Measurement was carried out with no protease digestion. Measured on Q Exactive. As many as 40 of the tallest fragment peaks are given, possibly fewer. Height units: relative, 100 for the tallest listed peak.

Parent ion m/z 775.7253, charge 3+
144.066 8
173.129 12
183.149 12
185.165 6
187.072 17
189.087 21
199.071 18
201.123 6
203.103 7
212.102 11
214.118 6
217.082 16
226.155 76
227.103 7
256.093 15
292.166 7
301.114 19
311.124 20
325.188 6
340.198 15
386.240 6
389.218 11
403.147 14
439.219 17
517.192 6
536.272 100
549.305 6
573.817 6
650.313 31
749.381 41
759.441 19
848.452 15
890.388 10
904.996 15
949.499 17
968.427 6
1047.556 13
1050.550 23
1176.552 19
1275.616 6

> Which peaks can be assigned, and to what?
| m/z | ion |
|---|---|
| 536.27 | y4 |
| 226.16 | int(PK) |
| 749.38 | y6 |
| 650.31 | y5 |
| 1050.55 | y9 |
| 189.09 | a2 |
| 311.12 | y2 |
| 1176.55 | b11 |
| 301.11 | int(GEN) |
| 199.07 | b2-H2O |
| 187.07 | int(GE) |
| 949.50 | y8 |
| 439.22 | y3 |
| 217.08 | b2 |
| 340.20 | int(NPK) |
| 256.09 | b3-H2O |
| 905.00 | y16++ |
| 848.45 | y7 |
| 403.15 | b4 |
| 173.13 | int(VT-CO) |
| 212.10 | int(NP) |
| 389.22 | int(PKY) |
| 890.39 | b8 |
| 203.10 | int(TT) |
| 292.17 | int(YK) |
| 1275.62 | b12 |
| 214.12 | int(VN) |
| 325.19 | int(NPI) |
| 386.24 | int(KSAV) |
| 201.12 | int(VT) |
| 517.19 | b5 |

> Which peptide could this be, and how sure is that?
DTGENPIYKSAVTTVVNPKYE, probability 99%

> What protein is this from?
Integrin beta-1 (Itgb1, P09055, Mus musculus), residues 776 to 796.

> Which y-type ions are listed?
y2, y3, y4, y5, y6, y7, y8, y9 and y16.